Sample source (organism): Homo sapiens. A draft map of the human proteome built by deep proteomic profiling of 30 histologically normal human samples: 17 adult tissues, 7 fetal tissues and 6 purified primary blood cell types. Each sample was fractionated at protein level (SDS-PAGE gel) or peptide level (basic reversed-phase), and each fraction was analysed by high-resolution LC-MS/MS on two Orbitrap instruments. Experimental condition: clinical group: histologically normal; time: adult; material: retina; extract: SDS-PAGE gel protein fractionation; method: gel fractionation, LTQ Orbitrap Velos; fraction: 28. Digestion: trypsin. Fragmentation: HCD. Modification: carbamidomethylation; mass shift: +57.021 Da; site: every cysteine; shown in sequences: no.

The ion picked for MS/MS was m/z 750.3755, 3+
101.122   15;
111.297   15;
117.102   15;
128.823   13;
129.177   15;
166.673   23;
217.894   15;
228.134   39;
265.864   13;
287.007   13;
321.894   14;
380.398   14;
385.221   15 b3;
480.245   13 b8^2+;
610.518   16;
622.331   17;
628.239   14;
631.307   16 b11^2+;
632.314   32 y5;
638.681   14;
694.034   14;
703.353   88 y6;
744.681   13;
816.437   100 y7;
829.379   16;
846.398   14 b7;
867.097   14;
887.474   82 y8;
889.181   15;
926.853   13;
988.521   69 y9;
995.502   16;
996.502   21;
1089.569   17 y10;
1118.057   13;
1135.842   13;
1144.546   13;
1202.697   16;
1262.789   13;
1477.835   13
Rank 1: VQ[+0.9840]RAVCMLSNTTAIAEAWAR
Chance of being right: 0.85
Modifications: deamidation on Q2
Calculated mass: 2248.1093 Da
Precursor error: -2.0 ppm
Matched intensity: 49%
Residues the ladder does not order: V1-R3, A4-M7, S9-N10, E16-R20